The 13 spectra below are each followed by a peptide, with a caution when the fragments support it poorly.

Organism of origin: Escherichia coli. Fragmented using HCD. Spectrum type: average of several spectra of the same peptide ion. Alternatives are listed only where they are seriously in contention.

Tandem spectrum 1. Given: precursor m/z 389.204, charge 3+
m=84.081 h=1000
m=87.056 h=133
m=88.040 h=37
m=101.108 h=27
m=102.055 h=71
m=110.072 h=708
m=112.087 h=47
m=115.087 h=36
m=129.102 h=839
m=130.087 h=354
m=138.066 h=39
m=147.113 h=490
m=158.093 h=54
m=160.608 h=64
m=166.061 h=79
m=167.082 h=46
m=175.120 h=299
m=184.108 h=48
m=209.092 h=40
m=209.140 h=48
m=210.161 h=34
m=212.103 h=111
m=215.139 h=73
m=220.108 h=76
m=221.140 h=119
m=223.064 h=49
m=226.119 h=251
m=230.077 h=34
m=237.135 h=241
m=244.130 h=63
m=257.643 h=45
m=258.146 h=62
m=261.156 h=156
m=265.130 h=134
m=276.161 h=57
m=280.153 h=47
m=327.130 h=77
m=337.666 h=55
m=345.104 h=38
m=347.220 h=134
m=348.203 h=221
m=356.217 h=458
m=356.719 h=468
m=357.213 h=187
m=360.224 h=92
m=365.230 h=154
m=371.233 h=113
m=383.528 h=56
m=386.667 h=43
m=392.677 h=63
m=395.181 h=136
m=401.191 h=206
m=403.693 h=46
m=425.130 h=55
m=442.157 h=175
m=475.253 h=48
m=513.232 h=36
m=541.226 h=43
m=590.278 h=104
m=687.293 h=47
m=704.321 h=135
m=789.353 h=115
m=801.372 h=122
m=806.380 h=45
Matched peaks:
mz,ion
147.113,y1 +K
261.156,y2 +N
360.224,y3 +V
475.253,y4 +D
590.278,y5 +D
704.321,y6 +N
801.372,y7 +P
401.191,y7^2
365.230,b3 +KVH
806.380,b7
403.693,b7^2
129.102,y1-18
130.087,y1-17
244.130,y2-17
687.293,y6-17
392.677,y7-17^2
210.161,b2-18
347.220,b3-18
348.203,b3-17
280.153,b5-17^2
337.666,b6-17^2
789.353,b7-17
395.181,b7-17^2
101.108,a1
383.528,p-17^3
327.130,PND internal
345.104,NDD internal
442.157,PNDD internal
541.226,PNDDV internal
84.081,K-17 immonium
87.056,N immonium
88.040,D immonium
110.072,H immonium
Best candidate: KVHPNDDVNK
Confidence: 99%
Bond coverage: 7 of 9 | Stretches of unproven order: K1-H3

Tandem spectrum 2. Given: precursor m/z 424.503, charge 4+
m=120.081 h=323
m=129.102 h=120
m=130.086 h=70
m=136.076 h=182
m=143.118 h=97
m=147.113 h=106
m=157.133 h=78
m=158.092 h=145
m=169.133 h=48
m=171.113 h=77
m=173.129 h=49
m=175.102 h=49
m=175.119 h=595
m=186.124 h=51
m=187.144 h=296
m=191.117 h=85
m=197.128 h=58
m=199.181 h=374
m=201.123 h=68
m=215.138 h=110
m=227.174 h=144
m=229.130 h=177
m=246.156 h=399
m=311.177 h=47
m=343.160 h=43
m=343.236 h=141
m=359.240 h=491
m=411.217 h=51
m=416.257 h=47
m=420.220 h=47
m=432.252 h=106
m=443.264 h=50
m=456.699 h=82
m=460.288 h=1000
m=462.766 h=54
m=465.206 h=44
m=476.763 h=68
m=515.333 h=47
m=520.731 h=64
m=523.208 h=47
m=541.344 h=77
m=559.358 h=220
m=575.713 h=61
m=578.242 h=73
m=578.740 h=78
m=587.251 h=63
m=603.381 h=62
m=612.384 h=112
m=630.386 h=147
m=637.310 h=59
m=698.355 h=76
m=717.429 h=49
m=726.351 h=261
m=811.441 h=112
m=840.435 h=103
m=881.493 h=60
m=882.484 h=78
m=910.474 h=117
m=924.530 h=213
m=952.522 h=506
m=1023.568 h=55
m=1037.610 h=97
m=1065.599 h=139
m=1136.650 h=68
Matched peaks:
mz,ion
175.119,y1 +R
246.156,y2 +A
359.240,y3 +L
460.288,y4 +T
559.358,y5 +V
630.386,y6 +A
227.174,b2 +LL
881.493,b8
952.522,b9 +A
476.763,b9^2
1065.599,b10 +L
1136.650,b11 +A
158.092,y1-17
229.130,y2-17
443.264,y4-17
541.344,y5-18
612.384,y6-18
199.181,a2
924.530,a9
1037.610,a10
143.118,AV-28 internal
171.113,AV internal
173.129,VT-28 internal
187.144,TL-28 internal
197.128,TL-18 internal
201.123,VT internal
215.138,TL internal
Best candidate: LLANRPESALAVTLAR
Confidence: 99%
Bond coverage: 9 of 15 | Stretches of unproven order: A3-S8

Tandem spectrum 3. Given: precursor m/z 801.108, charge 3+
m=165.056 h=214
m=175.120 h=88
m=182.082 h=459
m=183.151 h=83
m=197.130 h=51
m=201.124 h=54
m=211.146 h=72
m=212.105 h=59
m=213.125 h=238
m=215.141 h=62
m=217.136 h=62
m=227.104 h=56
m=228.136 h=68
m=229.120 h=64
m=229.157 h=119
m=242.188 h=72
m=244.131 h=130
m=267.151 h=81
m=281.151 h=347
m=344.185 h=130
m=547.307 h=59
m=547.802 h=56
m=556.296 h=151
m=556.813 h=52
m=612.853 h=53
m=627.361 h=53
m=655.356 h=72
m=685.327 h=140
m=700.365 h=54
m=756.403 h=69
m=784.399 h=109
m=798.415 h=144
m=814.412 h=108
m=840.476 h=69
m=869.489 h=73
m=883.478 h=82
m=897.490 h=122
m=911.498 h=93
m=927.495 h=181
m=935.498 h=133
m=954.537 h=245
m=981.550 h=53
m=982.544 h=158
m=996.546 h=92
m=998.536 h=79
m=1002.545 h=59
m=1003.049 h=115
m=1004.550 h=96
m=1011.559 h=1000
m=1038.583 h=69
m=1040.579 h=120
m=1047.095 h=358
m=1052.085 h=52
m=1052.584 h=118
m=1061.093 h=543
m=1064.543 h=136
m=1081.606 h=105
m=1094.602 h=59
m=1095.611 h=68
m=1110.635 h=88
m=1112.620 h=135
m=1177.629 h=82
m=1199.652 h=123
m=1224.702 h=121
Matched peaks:
mz,ion
182.082,y1 +Y
281.151,y2 +V
935.498,y8
1064.543,y9 +E
1177.629,y10 +L
242.188,b2 +LK
700.365,b7
814.412,b8 +N
927.495,b9 +L
1040.579,b10 +L
1224.702,b12 +AL
612.853,b12^2
840.476,b16^2
954.537,b18^2 +LD
1011.559,b19^2 +N
1061.093,b20^2 +V
1110.635,b21^2 +V
547.307,b11-18^2
547.802,b11-17^2
1002.545,b19-18^2
1003.049,b19-17^2
1052.584,b20-17^2
201.124,LD-28 internal
228.136,NL internal
229.120,LD internal
Best candidate: LKGNTGENLLALLEGRLDNVVY
Confidence: 99%
Bond coverage: 13 of 21 | Stretches of unproven order: L1-K2, G3-E7, A11-L12, G15-R16, L17-D18

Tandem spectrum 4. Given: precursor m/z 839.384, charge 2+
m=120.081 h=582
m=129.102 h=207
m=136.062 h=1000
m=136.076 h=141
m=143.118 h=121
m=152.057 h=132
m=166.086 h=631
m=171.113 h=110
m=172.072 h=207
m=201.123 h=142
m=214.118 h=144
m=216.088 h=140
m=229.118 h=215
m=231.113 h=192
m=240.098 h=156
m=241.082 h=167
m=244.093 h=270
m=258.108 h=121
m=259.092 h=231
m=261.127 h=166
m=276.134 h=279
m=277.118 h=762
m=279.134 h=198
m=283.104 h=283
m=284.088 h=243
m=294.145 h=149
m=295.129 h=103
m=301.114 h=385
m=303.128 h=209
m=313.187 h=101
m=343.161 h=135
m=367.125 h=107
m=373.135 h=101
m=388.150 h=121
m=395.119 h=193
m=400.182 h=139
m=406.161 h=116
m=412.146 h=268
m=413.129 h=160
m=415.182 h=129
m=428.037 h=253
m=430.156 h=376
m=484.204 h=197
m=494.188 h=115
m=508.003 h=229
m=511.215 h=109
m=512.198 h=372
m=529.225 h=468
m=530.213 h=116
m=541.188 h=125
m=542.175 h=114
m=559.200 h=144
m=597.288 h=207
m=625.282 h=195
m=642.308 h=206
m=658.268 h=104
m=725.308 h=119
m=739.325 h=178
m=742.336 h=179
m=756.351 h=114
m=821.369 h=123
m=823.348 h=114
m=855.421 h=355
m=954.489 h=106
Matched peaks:
mz,ion
166.086,y1 +F
294.145,y2 +Q
823.348,y7
171.113,b2 +LG
415.182,b4 +ED
529.225,b5 +N
642.308,b6 +I
756.351,b7 +N
855.421,b8 +V
954.489,b9 +V
276.134,y2-18
277.118,y2-17
406.161,y3-17
511.215,b5-18
512.198,b5-17
625.282,b6-17
739.325,b7-17
143.118,a2
313.187,NVV internal
343.161,DNI internal
373.135,N(deam)EQ internal
430.156,GN(deam)EQ internal
120.081,F immonium
Best candidate: LGEDNINVVEGN(deam)EQF
Confidence: 99%
Bond coverage: 9 of 14 | Stretches of unproven order: L1-G2, E3-D4, E10-E13

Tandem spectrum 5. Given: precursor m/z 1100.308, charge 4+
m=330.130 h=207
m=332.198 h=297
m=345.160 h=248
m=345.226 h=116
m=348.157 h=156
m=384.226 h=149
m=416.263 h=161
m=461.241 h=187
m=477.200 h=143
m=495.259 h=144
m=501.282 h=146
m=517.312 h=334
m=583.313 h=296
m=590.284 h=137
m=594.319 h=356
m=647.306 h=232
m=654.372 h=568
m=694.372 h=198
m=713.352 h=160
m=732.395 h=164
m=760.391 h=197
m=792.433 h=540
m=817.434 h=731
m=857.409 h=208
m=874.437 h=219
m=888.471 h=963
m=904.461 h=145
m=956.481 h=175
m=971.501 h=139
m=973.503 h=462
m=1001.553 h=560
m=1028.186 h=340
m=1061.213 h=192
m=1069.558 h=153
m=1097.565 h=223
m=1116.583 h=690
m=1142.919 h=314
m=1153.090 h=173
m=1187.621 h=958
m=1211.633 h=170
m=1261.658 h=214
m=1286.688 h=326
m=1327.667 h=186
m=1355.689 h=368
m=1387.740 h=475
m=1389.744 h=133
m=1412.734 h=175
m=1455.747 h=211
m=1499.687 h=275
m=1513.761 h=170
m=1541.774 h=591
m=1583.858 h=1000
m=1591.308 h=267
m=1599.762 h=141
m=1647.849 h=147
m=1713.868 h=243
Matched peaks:
mz,ion
345.226,y3 +AVR
416.263,y4 +A
517.312,y5 +T
654.372,y6 +H
817.434,y7 +Y
888.471,y8 +A
1001.553,y9 +I
501.282,y9^2
1116.583,y10 +D
1187.621,y11 +A
594.319,y11^2
1286.688,y12 +V
1387.740,y13 +T
694.372,y13^2
1583.858,y15 +PV
792.433,y15^2
1097.565,y21^2
1261.658,y24^2 +TVQ
1355.689,y26^2 +GM
1455.747,y28^2 +SL
1541.774,y30^2 +GD
1028.186,y30^3
1591.308,y31^2 +V
1061.213,y31^3
1647.849,y32^2 +L
332.198,b3 +LFA
461.241,b4 +E
590.284,b5 +E
647.306,b6 +G
760.391,b7 +L
874.437,b8 +N
973.503,b9 +V
1153.090,y22-17^2
857.409,b8-17
956.481,b9-17
732.395,a7
330.130,AEE internal
345.160,NVM internal
348.157,FAE internal
384.226,GLNV internal
477.200,FAEE internal
583.313,PVTVAD internal
Best candidate: LFAEEGLNVMLVGDSLGMTVQGHDSTLPVTVADIAYHTAAVR
Confidence: 99%
Bond coverage: 26 of 41 | Stretches of unproven order: L1-A3, G13-D14, S15-L16, G17-M18, T19-Q21, G22-L27, P28-V29, A40-R42

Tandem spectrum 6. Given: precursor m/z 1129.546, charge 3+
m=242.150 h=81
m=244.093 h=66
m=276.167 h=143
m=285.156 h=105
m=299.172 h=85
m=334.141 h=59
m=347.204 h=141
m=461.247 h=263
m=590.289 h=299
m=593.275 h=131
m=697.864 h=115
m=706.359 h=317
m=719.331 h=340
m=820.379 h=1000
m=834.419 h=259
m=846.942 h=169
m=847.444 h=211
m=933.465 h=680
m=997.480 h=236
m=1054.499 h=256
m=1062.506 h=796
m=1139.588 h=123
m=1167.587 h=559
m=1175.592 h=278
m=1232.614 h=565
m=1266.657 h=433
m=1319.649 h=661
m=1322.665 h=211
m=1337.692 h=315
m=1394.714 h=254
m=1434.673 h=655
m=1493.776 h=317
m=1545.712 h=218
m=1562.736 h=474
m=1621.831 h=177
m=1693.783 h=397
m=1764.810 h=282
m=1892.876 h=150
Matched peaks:
mz,ion
276.167,y2 +TR
347.204,y3 +A
461.247,y4 +N
590.289,y5 +E
719.331,y6 +E
820.379,y7 +T
933.465,y8 +I
1062.506,y9 +E
1175.592,y10 +L
1232.614,y11 +G
1319.649,y12 +S
1434.673,y13 +D
1562.736,y14 +Q
1693.783,y15 +M
1764.810,y16 +A
593.275,b5
706.359,b6 +I
834.419,b7 +Q
997.480,b8 +Y
1054.499,b9 +G
1167.587,b10 +I
1266.657,b11 +V
1337.692,b12 +A
1394.714,b13 +G
697.864,b13^2
1493.776,b14 +V
1545.712,y14-17
1139.588,a10
242.150,IQ internal
244.093,QD internal
334.141,DAF internal
Best candidate: KMDAFIQYGIVAGVQ(deam)AMQDSGLEITEENATR
Confidence: 95%
Other possibilities: KMDAFIQYGIVAGVQAMQ(deam)DSGLEITEENATR (5%)
Bond coverage: 25 of 30 | Stretches of unproven order: K1-F5, T30-R31

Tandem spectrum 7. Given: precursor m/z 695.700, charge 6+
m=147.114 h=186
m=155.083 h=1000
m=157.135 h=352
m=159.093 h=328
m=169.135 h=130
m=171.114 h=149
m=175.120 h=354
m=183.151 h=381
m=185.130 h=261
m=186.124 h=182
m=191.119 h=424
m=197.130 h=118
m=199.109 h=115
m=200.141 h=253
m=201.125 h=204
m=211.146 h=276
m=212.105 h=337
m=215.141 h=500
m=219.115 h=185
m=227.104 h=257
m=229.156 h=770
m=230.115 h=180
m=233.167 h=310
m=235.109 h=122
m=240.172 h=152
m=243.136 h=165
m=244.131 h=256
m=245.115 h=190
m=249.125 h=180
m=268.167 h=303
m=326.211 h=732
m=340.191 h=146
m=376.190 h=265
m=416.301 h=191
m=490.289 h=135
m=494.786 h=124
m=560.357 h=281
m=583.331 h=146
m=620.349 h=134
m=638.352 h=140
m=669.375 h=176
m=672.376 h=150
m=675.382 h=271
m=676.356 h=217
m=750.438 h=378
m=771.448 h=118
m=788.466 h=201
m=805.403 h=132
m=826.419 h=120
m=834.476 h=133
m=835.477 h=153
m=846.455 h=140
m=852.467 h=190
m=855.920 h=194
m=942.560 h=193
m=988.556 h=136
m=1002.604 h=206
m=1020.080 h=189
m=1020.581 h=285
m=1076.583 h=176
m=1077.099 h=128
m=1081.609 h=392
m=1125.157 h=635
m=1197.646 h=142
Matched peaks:
mz,ion
147.114,y1 +K
416.301,y3 +LR
846.455,y6 +WED
1197.646,y9 +HTL
185.130,b2 +LA
200.141,y3-17^2
157.135,a2
159.093,W immonium
Best candidate: LAQWHQTTTPYLFLHTPDIAQAPELVHTLWEDLRK
Confidence: 60%
Other possibilities: none of these (40%)

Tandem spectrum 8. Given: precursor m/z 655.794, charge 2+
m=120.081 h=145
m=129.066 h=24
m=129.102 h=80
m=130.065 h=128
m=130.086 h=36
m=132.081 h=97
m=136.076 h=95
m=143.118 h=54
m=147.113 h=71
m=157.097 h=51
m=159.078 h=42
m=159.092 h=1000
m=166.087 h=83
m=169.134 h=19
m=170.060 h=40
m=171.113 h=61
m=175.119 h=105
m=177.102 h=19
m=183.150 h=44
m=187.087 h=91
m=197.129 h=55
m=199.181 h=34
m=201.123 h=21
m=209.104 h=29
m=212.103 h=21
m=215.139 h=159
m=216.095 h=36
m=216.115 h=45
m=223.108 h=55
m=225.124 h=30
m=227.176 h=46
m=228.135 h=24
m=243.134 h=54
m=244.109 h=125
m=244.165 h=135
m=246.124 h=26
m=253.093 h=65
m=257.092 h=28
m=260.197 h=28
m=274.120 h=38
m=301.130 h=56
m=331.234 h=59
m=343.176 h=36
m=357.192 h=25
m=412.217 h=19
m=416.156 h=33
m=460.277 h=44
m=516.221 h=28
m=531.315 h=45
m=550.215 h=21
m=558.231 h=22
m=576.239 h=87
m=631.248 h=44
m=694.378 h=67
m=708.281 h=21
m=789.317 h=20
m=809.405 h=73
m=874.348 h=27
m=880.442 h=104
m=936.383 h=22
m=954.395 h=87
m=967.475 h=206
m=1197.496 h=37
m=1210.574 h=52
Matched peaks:
mz,ion
166.087,y1 +F
223.108,y2 +G
576.239,y5 +HDT
954.395,y8 +SQY
1197.496,y10 +GW
171.113,b2 +LG
357.192,b3 +W
558.231,y5-18
936.383,y8-18
143.118,a2
416.156,YHD internal
516.221,SQYH internal
120.081,F immonium
136.076,Y immonium
159.092,W immonium
Best candidate: LGWSQYHDTGF
Confidence: 99%
Bond coverage: 6 of 10 | Stretches of unproven order: S4-Y6, H7-T9

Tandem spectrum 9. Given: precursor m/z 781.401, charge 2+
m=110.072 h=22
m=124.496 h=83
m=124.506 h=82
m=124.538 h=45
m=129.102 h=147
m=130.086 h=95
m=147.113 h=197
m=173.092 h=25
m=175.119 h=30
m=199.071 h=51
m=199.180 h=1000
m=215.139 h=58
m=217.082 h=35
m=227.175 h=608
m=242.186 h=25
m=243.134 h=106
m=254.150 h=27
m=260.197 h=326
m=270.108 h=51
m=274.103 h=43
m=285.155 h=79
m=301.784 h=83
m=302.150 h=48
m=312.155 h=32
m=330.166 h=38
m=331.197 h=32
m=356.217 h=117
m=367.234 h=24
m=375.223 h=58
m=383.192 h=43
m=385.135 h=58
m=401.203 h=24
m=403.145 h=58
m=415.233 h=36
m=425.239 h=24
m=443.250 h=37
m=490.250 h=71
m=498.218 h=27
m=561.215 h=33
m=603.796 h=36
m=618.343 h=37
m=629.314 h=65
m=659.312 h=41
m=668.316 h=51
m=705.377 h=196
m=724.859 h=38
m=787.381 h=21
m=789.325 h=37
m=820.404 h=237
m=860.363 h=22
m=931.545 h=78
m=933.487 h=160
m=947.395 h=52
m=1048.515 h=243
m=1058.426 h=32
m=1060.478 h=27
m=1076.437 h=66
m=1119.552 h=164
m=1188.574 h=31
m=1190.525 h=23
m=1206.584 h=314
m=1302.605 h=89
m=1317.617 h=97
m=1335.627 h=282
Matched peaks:
mz,ion
147.113,y1 +K
260.197,y2 +L
375.223,y3 +D
490.250,y4 +D
618.343,y5 +K
705.377,y6 +S
820.404,y7 +D
933.487,y8 +I
1048.515,y9 +D
1119.552,y10 +A
1206.584,y11 +S
603.796,y11^2
1335.627,y12 +E
668.316,y12^2
724.859,y13^2 +L
227.175,b2 +LL
356.217,b3 +E
443.250,b4 +S
629.314,b6 +AD
1302.605,b12
129.102,y1-18
130.086,y1-17
242.186,y2-18
1188.574,y11-18
1317.617,y12-18
659.312,y12-18^2
425.239,b4-18
199.180,a2
199.071,ES-18 internal
215.139,LE-28 internal
217.082,ES internal
243.134,LE internal
274.103,SAD internal
312.155,LES-18 internal
330.166,LES internal
401.203,LESA internal
403.145,ESAD internal
Best candidate: LLESADIDSKDDLK
Confidence: 99%
Bond coverage: 13 of 13 | Stretches of unproven order: none

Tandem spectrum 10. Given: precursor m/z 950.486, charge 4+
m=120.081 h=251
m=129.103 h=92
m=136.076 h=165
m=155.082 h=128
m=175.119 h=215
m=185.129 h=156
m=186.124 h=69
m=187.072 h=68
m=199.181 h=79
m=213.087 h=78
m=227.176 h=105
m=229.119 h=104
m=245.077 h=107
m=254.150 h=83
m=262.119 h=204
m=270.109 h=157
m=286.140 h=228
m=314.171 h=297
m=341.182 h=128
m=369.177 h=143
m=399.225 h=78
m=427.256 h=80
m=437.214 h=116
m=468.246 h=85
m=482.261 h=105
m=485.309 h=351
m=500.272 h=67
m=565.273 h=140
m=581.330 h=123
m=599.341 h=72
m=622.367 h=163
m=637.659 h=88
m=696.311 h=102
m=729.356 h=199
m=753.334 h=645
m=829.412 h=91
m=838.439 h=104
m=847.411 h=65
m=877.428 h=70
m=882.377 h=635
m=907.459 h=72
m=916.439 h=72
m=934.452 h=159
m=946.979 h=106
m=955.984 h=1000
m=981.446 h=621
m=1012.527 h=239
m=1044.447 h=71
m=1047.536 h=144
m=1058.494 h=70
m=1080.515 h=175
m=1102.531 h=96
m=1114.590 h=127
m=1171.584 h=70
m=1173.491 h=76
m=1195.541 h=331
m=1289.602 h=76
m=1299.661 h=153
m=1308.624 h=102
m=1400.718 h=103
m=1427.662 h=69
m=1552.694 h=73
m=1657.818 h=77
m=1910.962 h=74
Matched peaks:
mz,ion
485.309,y5
622.367,y6 +H
838.439,y8 +TD
1114.590,y10 +YL
1299.661,y12 +GQ
1400.718,y13 +T
1657.818,y16 +GAE
829.412,y16^2
907.459,y18^2 +GV
1910.962,y19 +P
955.984,y19^2
637.659,y19^3
1012.527,y20^2 +L
185.129,b2 +LA
314.171,b3 +E
427.256,b4 +I
877.428,b8
934.452,b9 +G
1047.536,b10 +L
129.103,y1-18
946.979,y19-18^2
916.439,b9-18
155.082,PG internal
213.087,PD internal
254.150,PGV internal
262.119,FN internal
270.109,PDG internal
369.177,PDGV internal
120.081,F immonium
136.076,Y immonium
Best candidate: LAEIYSEAGLPDGVFNVLPGVGAETGQYLTDHPGIAK
Confidence: 90%
Bond coverage: 16 of 36 | Stretches of unproven order: L1-A2, Y5-A8, P11-V17, G20-V21, G22-E24, G26-Q27, Y28-L29, T30-D31, P33-K37

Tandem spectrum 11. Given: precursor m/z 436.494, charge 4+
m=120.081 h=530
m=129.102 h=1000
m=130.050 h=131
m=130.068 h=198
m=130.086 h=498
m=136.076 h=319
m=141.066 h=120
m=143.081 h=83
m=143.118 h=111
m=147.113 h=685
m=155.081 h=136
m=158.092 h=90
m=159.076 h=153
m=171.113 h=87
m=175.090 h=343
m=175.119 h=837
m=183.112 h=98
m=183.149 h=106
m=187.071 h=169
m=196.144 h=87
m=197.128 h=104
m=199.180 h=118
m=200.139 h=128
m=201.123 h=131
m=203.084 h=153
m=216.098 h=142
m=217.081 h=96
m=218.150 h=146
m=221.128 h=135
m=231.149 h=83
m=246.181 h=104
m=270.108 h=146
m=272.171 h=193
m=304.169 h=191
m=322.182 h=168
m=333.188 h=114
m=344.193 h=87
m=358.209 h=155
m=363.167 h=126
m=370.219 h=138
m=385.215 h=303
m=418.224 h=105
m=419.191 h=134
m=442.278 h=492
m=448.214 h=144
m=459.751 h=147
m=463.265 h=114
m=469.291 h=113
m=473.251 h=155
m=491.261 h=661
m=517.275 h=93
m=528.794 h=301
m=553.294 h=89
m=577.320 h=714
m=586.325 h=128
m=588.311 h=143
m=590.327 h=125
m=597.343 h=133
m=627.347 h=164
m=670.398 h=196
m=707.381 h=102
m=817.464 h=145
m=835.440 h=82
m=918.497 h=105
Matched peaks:
mz,ion
147.113,y1 +K
218.150,y2 +A
528.794,y10^2
577.320,y11^2 +P
385.215,y11^3
344.193,b4
491.261,b5 +F
590.327,b6 +V
129.102,y1-18
130.086,y1-17
200.139,y2-18
201.123,y2-17
473.251,b5-18
463.265,a5
216.098,SGA internal
363.167,SGAF internal
120.081,F immonium
Best candidate: KSGAFVPGIRPGEQTAK
Confidence: 90%
Bond coverage: 6 of 16 | Stretches of unproven order: K1-A4, G8-T15

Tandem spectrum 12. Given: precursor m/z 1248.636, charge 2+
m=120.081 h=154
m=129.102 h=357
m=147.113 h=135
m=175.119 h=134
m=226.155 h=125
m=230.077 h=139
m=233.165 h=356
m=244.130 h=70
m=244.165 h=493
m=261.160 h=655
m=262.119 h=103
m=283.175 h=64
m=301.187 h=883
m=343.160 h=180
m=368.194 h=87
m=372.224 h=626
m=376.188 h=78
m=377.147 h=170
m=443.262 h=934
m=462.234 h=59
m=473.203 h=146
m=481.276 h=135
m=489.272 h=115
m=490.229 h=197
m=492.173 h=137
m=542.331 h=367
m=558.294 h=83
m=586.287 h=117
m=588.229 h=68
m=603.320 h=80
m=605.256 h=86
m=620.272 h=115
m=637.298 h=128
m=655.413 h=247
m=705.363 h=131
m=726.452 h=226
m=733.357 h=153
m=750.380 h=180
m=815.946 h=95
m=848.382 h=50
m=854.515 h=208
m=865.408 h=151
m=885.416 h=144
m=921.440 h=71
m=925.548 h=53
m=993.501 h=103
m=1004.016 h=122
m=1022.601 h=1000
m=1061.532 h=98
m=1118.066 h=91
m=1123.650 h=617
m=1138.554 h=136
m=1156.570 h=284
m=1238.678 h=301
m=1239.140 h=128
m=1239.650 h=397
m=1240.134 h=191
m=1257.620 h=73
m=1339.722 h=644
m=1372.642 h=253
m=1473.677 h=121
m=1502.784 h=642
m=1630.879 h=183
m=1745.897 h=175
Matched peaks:
mz,ion
147.113,y1 +K
244.165,y2 +P
301.187,y3 +G
372.224,y4 +A
443.262,y5 +A
542.331,y6 +V
655.413,y7 +L
726.452,y8 +A
854.515,y10 +GA
925.548,y11 +A
1022.601,y12 +P
1123.650,y13 +T
1238.678,y14 +D
1339.722,y15 +T
1502.784,y16 +Y
1630.879,y17 +K
815.946,y17^2
1745.897,y18 +D
261.160,b2 +LF
489.272,b4 +ID
921.440,b17^2
129.102,y1-18
226.155,y2-18
283.175,y3-18
586.287,b5-18
733.357,b6-18
848.382,b7-18
233.165,a2
1240.134,p-17^2
244.130,DK internal
368.194,PAGAA internal
376.188,FID internal
481.276,PAGAAL internal
120.081,F immonium
Best candidate: LFIDN(deam)FDKYTDTPAGAALVAAGPK
Confidence: 99%
Bond coverage: 19 of 23 | Stretches of unproven order: L1-F2, I3-D4, N5-F6, G15-A16

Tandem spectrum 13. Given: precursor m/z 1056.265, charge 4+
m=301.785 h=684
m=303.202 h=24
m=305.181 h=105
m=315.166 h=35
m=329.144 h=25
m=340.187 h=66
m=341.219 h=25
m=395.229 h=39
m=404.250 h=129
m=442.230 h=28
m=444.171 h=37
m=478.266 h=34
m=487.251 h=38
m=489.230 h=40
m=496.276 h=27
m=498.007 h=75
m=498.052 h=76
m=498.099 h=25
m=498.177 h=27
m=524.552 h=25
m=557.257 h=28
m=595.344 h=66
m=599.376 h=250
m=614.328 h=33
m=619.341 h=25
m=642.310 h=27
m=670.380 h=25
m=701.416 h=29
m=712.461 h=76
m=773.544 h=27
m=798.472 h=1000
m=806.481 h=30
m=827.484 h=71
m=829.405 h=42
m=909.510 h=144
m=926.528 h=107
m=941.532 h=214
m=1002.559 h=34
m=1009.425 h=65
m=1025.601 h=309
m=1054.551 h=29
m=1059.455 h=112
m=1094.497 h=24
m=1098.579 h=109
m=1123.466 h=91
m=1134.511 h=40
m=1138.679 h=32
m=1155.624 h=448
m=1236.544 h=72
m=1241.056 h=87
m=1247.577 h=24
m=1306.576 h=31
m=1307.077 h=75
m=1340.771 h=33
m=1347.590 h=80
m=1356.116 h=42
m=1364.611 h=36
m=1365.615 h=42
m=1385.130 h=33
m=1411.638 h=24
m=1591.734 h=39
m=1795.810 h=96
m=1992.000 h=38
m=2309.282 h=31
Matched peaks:
mz,ion
303.202,y3 +VGK
404.250,y4 +T
701.416,y7 +PTV
798.472,y8 +P
926.528,y9 +Q
1025.601,y10 +V
1138.679,y11 +I
670.380,y13^2 +SN
442.230,b4
642.310,b6 +AE
1134.511,b11
1247.577,b12 +I
1241.056,b22^2
1306.576,b23^2 +M
1356.116,b24^2 +V
909.510,y9-17
1347.590,b24-17^2
315.166,SNI internal
341.219,IVQ internal
395.229,PPTV internal
496.276,PPTVT internal
595.344,PPTVTV internal
1307.077,b23^2+i
Best candidate: KPTDAESYGNAIYIANHQN(deam)NYDMVTASNIVQPPTVTVGK
Confidence: 30%
Other possibilities: KPTDAESYGNAIYIANHQNN(deam)YDMVTASNIVQPPTVTVGK (30%); KPTDAESYGNAIYIAN(deam)HQNNYDMVTASNIVQPPTVTVGK (30%); none of these (10%)